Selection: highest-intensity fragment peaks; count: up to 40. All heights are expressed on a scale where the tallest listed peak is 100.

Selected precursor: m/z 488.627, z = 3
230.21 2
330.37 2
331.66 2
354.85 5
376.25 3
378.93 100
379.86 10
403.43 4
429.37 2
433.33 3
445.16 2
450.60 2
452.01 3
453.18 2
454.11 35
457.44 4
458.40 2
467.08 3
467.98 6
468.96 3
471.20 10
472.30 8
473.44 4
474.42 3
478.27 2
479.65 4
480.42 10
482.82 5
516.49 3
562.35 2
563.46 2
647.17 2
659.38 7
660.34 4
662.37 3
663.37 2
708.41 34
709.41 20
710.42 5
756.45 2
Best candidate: [+229.1629]-IHS[+27.9949]LPPEGK[+229.1629]
Estimated confidence: good, 85%
Next best: something unlisted - speculative, 15%
Modifications: a TMT 6/10/11-plex tag on the N-terminus, formylation on S3 and a TMT 6/10/11-plex tag on K9 | Monoisotopic mass: 1462.8550 Da | Precursor neutral mass: 1462.859 Da
Fragment annotation:
y1	376.25
y2	433.33
y3	562.35
y4	659.38
y4 2+	330.37
y5	756.45
y5 2+	378.93
b2	480.42
b4	708.41
b4 2+	354.85
b5 2+	403.43
b7 2+	516.49
b4 iso1	709.41

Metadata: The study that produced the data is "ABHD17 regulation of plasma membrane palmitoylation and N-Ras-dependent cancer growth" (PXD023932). Source species: Homo sapiens. Sample conditions: strain: OCI-AML3; material: cells. The protease here was trypsin. Precursors were fragmented using CID. Fragments were measured at unit resolution, so match them within 0.5 m/z.